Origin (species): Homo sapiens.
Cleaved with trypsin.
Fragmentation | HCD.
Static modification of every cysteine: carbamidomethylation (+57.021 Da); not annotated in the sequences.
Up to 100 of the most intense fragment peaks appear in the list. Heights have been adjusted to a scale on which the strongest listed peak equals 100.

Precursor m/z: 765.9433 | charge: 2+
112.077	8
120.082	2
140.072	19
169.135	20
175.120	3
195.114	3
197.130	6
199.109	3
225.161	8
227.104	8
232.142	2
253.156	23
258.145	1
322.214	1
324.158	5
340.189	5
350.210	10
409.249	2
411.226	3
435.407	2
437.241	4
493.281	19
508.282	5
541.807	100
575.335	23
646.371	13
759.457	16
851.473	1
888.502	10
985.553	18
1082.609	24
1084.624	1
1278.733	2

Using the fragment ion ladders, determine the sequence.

The neutral mass calculated from the precursor m/z 765.9433 and charge 2+ is 1529.872 Da.

y ions read from the C-terminal end; the starting point is water plus a proton (19.018):
y1 175.120: +156.102 = R
y2 232.142: +57.022 = G
y? 575.335: +343.193 = an unread stretch
y? 646.371: +71.036 = A
y? 759.457: +113.086 = L/I
y? 888.502: +129.045 = E
y? 985.553: +97.051 = P
y? 1082.609: +97.056 = P
y? 1278.733: +196.124 = possibly P + V (order not shown)
Taking the last y ion from MH+ leaves 252.15 = an unread stretch

b ions in order from the N-terminus, measured from a proton (1.007):
b1 140.072: +139.065 = P with the terminal +42.01
b2 253.156: +113.084 = L/I
b3 350.210: +97.054 = P

The complement of y 1082.609 lies 99.07 from b 350.210: V

Sequence with mass gaps: (ac)-PLPVPPELA{343.193}GR. L = Leu or Ile.

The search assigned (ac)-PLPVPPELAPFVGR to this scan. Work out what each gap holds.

343.193: PFV, 343.190 by calculation
Peptide mass: 1529.861 Da (calculated).

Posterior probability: 99%
What each peak is: a1 = 112.077 | imm(F) = 120.082 | b1 = 140.072 | int PV-CO = 169.135 | y1 = 175.120 | int PP = 195.114 | int PV = 197.130 | int PE-CO = 199.109 | a2 = 225.161 | int PE = 227.104 | y2 = 232.142 | b2 = 253.156 | a3 = 322.214 | int PPE = 324.158 | int PEL = 340.189 | b3 = 350.210 | int PELA = 411.226 | int PPEL = 437.241 | y9++ = 493.281 | int PPELA = 508.282 | y10++ = 541.807 | y5 = 575.335 | y6 = 646.371 | y7 = 759.457 | y8 = 888.502 | y9 = 985.553 | y10 = 1082.609 | y12 = 1278.733